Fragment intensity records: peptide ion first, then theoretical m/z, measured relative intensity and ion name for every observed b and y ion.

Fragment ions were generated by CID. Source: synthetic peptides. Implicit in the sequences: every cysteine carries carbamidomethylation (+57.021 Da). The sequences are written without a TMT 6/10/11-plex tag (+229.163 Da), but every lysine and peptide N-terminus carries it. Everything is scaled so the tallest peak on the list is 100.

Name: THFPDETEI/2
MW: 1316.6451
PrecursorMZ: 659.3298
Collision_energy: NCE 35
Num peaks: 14
331.218 2 b1
414.216 6 b5++
468.277 9 b2
478.737 14 b6++
491.235 1 y4
529.261 10 b7++
593.783 100 b8++
606.262 1 y5
615.345 31 b3
703.314 15 y6
827.425 6 b5
850.383 5 y7
956.468 8 b6
1057.515 3 b7

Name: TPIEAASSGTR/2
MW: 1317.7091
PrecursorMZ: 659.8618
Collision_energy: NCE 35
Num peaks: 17
331.218 31 b1
420.220 1 y4
494.757 2 y10++
507.252 3 y5
541.355 4 b3
578.289 4 y6
649.326 16 y7
670.397 12 b4
741.434 6 b5
778.369 7 y8
812.472 8 b6
891.453 3 y9
899.504 6 b7
986.536 2 b8
988.506 100 y10
1043.557 2 b9
1144.605 5 b10

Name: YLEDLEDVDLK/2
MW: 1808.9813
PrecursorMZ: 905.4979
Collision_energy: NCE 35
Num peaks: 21
376.276 16 y1
393.234 18 b1
489.360 100 y2
506.318 14 b2
604.387 15 y3
635.360 23 b3
652.843 2 y9++
703.455 52 y4
750.387 97 b4
818.482 21 y5
863.471 16 b5
947.525 14 y6
992.514 23 b6
1060.609 61 y7
1107.541 71 b7
1175.636 21 y8
1206.609 15 b8
1304.678 14 y9
1321.636 83 b9
1417.762 16 y10
1434.720 9 b10

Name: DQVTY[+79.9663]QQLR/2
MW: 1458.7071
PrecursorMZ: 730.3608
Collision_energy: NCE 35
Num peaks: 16
272.664 1 y4++
288.203 11 y2
345.197 100 b1
416.262 11 y3
473.256 60 b2
544.320 32 y4
572.324 59 b3
673.372 43 b4
787.350 19 y5
888.398 59 y6
916.401 18 b5
987.466 55 y7
1044.460 27 b6
1115.525 14 y8
1172.519 33 b7
1285.603 47 b8

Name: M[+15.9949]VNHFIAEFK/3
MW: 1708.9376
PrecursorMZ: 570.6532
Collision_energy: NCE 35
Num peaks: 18
364.192 39 b4++
376.276 23 y1
377.206 3 b1
437.726 100 b5++
492.292 3 y6++
494.268 88 b6++
523.344 43 y2
529.786 61 b7++
560.821 2 y7++
590.317 4 b3
594.308 58 b8++
652.387 37 y3
667.842 18 b9++
723.424 78 y4
727.376 17 b4
836.508 43 y5
874.444 2 b5
983.576 4 y6

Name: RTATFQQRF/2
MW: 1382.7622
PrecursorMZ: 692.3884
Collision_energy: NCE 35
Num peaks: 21
322.187 4 y2
330.206 1 b4++
363.190 1 y5++
386.271 9 b1
413.714 1 y6++
450.246 5 y3
467.769 2 b6++
487.319 2 b2
499.756 4 y8++
531.798 10 b7++
558.356 4 b3
578.305 5 y4
609.849 100 b8++
659.404 16 b4
725.373 2 y5
806.472 2 b5
826.421 3 y6
897.458 8 y7
934.531 5 b6
998.505 20 y8
1062.589 5 b7

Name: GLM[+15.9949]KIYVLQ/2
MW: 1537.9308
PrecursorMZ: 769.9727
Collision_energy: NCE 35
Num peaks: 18
260.160 2 y2
287.192 1 b1
400.276 2 b2
452.788 4 b4++
509.330 11 b5++
522.292 1 y4
547.311 2 b3
590.862 37 b6++
626.880 10 y8++
640.396 88 b7++
696.938 100 b8++
904.569 2 b4
992.634 3 y6
1017.653 4 b5
1139.670 2 y7
1180.716 3 b6
1279.785 4 b7
1392.869 2 b8

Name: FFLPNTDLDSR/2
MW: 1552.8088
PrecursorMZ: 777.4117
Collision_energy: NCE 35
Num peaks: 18
262.151 64 y2
377.239 20 b1
410.693 1 y7++
490.262 29 y4
524.307 42 b2
605.289 3 y5
637.391 75 b3
706.337 2 y6
734.444 1 b4
820.380 3 y7
848.487 5 b5
917.432 62 y8
949.534 4 b6
1030.516 20 y9
1064.561 64 b7
1177.646 32 b8
1292.672 100 b9
1379.704 3 b10

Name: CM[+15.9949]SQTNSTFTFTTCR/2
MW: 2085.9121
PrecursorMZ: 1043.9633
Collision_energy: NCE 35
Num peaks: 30
335.150 8 y2
390.201 60 b1
436.197 20 y3
466.718 4 y7++
537.245 64 y4
560.758 8 y9++
617.780 8 y10++
624.268 12 b3
668.304 8 y11++
684.313 64 y5
732.333 4 y12++
752.327 36 b4
785.361 100 y6
849.367 8 y14++
853.375 28 b5
932.429 68 y7
967.417 68 b6
1033.477 24 y8
1054.449 12 b7
1120.509 72 y9
1155.497 28 b8
1234.552 76 y10
1302.566 36 b9
1335.600 92 y11
1403.613 28 b10
1463.658 28 y12
1550.682 96 b11
1651.729 16 b12
1697.726 12 y14
1912.808 12 b14

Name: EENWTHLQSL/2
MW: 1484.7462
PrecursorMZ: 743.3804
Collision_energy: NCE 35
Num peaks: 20
347.193 3 y3
359.213 2 b1
442.735 2 y7++
460.277 2 y4
488.255 3 b2
499.756 16 y8++
513.746 47 b6++
564.278 2 y9++
570.288 25 b7++
597.336 9 y5
602.298 4 b3
634.317 100 b8++
677.833 45 b9++
698.383 7 y6
788.378 8 b4
884.462 1 y7
889.425 25 b5
998.505 3 y8
1026.484 18 b6
1139.568 19 b7